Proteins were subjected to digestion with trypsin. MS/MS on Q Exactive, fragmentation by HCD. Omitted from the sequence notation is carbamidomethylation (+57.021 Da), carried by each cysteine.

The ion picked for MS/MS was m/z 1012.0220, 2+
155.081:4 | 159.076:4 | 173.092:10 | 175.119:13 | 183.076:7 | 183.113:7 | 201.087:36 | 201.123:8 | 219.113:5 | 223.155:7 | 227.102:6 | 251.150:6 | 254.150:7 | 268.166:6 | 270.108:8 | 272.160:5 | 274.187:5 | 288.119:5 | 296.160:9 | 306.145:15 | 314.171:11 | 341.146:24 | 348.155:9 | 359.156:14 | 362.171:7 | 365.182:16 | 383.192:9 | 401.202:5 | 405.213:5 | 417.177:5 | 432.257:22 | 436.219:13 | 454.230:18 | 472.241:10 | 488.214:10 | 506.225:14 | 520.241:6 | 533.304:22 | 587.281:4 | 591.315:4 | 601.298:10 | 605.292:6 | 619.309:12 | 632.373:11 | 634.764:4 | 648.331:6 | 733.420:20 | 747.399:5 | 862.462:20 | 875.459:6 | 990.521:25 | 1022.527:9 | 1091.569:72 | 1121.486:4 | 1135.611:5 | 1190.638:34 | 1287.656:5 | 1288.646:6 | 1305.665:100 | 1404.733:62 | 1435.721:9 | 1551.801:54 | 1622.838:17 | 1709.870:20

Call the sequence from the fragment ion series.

The precursor m/z of 1012.0220 at charge 2+ translates to a neutral mass of 2022.029 Da.

Reading from the C-terminal end, the y series starts at water plus a proton (19.018):
y1 175.119: +156.101 = R
y2 274.187: +99.068 = V
y4 432.257: +158.070 = a gap consistent with A + S, or G + T
y5 533.304: +101.047 = T
y6 632.373: +99.069 = V
y7 733.420: +101.047 = T
y8 862.462: +129.042 = E
y9 990.521: +128.059 = Q
y10 1091.569: +101.048 = T
y11 1190.638: +99.069 = V
y12 1305.665: +115.027 = D
y13 1404.733: +99.068 = V
y14 1551.801: +147.068 = F
y15 1622.838: +71.037 = A
y16 1709.870: +87.032 = S
Gap between the last y ion and the whole peptide (MH+): 313.17 = an open gap

b-ion series, N-terminus onward, starting at 1.007 (a proton):
b2 201.087: +200.080 = a gap consistent with A + E
b3 314.171: +113.084 = L/I
b4 401.202: +87.031 = S
b5 472.241: +71.039 = A
b6 619.309: +147.068 = F

Combined: <gap 200.080>LSAFVDVTQETVT<gap 158.070>VR. These steps give only the mass of each gap. Leu and Ile weigh the same, so both are written L.

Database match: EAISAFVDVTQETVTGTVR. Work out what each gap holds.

200.080 = EA (calculated 200.080)
158.070 = GT (calculated 158.069)
Total: 2022.027 Da calculated, 2022.029 Da from the precursor.

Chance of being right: 99%
What each peak is:
int SA 159.076
a2 173.092
y1 175.119
b2-H2O 183.076
int IS-H2O 183.113
b2 201.087
int IS 201.123
int AF 219.113
int AIS-H2O 254.150
int AIS 272.160
y2 274.187
b3-H2O 296.160
int SAF 306.145
b3 314.171
int TQE-H2O 341.146
int TQE 359.156
int FVD 362.171
b4-H2O 383.192
b4 401.202
int SAFV 405.213
y4 432.257
b5-H2O 454.230
b5 472.241
y5 533.304
a6 591.315
b6-H2O 601.298
b6 619.309
y6 632.373
y7 733.420
y8 862.462
y9 990.521
y10 1091.569
y11 1190.638
y12-H2O 1287.656
y12-NH3 1288.646
y12 1305.665
y13 1404.733
y14 1551.801
y15 1622.838
y16 1709.870